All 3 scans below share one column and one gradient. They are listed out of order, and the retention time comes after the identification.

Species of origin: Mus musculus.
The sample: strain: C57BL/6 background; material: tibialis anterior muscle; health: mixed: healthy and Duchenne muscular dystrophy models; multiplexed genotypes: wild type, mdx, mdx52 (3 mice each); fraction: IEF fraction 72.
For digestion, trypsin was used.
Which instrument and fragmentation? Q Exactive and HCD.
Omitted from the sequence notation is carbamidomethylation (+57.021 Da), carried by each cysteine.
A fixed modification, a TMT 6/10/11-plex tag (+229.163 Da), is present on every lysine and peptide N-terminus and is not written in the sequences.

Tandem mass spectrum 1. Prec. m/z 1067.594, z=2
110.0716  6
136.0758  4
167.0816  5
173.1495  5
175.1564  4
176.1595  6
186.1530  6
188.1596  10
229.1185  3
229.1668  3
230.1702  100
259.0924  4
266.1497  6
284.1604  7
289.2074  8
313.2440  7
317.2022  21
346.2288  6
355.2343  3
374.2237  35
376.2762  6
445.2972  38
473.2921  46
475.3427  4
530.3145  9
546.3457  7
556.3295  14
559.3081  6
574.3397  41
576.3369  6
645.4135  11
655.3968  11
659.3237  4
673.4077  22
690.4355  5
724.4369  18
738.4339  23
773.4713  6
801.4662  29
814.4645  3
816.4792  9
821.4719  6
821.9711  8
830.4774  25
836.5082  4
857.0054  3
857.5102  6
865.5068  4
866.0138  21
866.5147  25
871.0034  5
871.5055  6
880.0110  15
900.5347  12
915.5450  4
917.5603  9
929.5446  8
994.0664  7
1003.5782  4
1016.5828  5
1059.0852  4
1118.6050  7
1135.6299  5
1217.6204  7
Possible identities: {"SGVTVQVW[Dioxidation]KPSVVEE": "90%"}
Fragment ions:
cleaved tag 230.1702
b3 473.2921
b4 574.3397
a3 445.2972
b2 374.2237
b6 801.4662
b11^2 830.4774
b9^2 738.4339
b5 673.4077
b1 317.2022
b12^2 880.0110
b4-18 556.3295
b7 900.5347
a5 645.4135
b5-18 655.3968
a1 289.2074
b11-17^2 821.9711
b13^2 929.5446
internal-PSV 284.1604
y8-17 1217.6204
a4 546.3457
b8 1118.6050
b14^2 994.0664
internal-PSV-18 266.1497
b12-17^2 871.5055
a2 346.2288
internal-W[Dioxidation]K 576.3369
b11-18^2 821.4719
a6 773.4713
y7 1016.5828
b12-18^2 871.0034
y6 659.3237
precursor-17^2 1059.0852
y2-18 259.0924
internal-VE 229.1185
Recorded at 49.4 min

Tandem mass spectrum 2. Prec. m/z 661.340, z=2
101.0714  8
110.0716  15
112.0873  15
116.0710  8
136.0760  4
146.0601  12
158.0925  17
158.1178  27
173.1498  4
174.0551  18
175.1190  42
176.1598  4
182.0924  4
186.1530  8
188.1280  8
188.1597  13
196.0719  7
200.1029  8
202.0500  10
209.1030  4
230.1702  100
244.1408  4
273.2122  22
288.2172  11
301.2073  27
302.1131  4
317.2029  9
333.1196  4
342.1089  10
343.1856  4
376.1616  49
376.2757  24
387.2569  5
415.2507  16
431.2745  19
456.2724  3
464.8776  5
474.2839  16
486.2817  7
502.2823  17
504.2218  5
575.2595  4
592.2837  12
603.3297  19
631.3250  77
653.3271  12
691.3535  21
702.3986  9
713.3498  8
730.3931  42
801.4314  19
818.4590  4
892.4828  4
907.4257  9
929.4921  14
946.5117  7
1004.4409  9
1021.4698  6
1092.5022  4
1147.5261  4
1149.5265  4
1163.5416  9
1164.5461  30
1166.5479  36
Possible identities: {"ANSEVAQW[Dioxidation]R": "90%"}
Fragment ions:
cleaved tag 230.1702
b4 631.3250
y2-17 376.1616
b5 730.3931
y1 175.1190
b1 301.2073
a1 273.2122
y5 691.3535
a4 603.3297
b6 801.4314
y1-17 158.0925
b3 502.2823
a3 474.2839
b2 415.2507
immonium R-17 112.0873
b7 929.4921
y4 592.2837
y8-17 1004.4409
a5 702.3986
y7 907.4257
immonium Q 101.0714
internal-AQ 200.1029
y8 1021.4698
y3-17 504.2218
a2 387.2569
y4-17 575.2595
Recorded at 26.9 min

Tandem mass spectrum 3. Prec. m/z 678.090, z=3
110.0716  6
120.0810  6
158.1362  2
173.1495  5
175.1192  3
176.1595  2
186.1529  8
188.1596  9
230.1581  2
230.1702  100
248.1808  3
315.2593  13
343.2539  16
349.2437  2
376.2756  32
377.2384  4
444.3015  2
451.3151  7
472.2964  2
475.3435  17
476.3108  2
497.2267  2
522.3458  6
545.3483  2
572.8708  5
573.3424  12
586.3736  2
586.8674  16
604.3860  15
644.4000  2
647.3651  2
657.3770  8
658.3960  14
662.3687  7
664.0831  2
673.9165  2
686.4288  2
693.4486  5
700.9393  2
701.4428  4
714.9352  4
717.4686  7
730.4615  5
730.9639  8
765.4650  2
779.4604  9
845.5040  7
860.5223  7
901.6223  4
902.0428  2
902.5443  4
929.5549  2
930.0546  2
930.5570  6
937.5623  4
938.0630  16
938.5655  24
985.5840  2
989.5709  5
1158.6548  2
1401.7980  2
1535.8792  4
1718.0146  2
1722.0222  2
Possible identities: {"ITELKEE[Methyl]IEVK": "90%"}
Fragment ions:
cleaved tag 230.1702
y1 376.2756
y2 475.3435
b1 343.2539
b6^2 586.8674
y3 604.3860
b7^2 658.3960
a1 315.2593
b3 573.3424
b9^2 779.4604
y8^2 13C 730.9639
y5 860.5223
y4 717.4686
y10^2 845.5040
b5^2 522.3458
y6 989.5709
y8^2 730.4615
b8^2 714.9352
internal-TELK 701.4428
y7^2 673.9165
b2 444.3015
y3-18 586.3736
b4 686.4288
a3 545.3483
Recorded at 52.5 min